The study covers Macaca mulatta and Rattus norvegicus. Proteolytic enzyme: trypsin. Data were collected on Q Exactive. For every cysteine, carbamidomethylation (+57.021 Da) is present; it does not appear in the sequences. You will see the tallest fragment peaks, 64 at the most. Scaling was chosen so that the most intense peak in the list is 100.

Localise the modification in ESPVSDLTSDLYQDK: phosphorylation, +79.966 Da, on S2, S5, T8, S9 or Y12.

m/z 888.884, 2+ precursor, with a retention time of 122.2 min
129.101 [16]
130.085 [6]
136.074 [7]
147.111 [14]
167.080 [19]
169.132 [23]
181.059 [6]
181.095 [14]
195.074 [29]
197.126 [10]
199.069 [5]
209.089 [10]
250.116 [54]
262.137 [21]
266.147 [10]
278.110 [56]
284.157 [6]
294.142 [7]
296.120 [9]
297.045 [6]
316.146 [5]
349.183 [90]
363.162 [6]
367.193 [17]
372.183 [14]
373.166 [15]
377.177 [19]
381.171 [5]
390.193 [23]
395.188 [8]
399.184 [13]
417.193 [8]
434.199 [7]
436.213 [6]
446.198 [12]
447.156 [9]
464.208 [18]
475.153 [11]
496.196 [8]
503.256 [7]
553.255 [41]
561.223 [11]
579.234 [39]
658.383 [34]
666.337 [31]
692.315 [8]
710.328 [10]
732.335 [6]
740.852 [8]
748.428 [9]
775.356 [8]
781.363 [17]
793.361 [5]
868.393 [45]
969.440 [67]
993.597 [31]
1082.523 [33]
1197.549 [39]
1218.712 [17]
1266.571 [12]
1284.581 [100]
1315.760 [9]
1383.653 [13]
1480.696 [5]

The site that agrees with y_13^2+ at 740.852, y_11 at 1284.581 and y_12 at 1383.653 is S2 and not S5. Agreement with y_8 at 969.440, y_10 at 1197.549 and y_11 at 1284.581 is found for S2 but not for T8. When tested against y_7 at 868.393, y_8 at 969.440 and y_11 at 1284.581, the placement at S2 holds and the placement at S9 does not. Modified at S2: ES(+79.97)PVSDLTSDLYQDK.

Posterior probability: 99%
Annotated peaks:
129.101 → y_1-H2O
130.085 → y_1-NH3
136.074 → immonium Y
147.111 → y_1
169.132 → internal PV-CO
197.126 → internal PV
199.069 → b_2-H3PO4
262.137 → y_2
266.147 → internal PVS-H2O
284.157 → internal PVS
296.120 → b_3-H3PO4
297.045 → b_2
316.146 → internal SDL
372.183 → y_3-H2O
373.166 → y_3-NH3
390.193 → y_3
395.188 → b_4-H3PO4
399.184 → internal PVSD
417.193 → internal SDLT
475.153 → b_4-H2O
553.255 → y_4
666.337 → y_5
710.328 → b_7-H3PO4
732.335 → y_13-NH3^2+
740.852 → y_13^2+
775.356 → y_14-H3PO4^2+
781.363 → y_6
868.393 → y_7
969.440 → y_8
1082.523 → y_9
1197.549 → y_10
1266.571 → y_11-H2O
1284.581 → y_11
1383.653 → y_12
1480.696 → y_13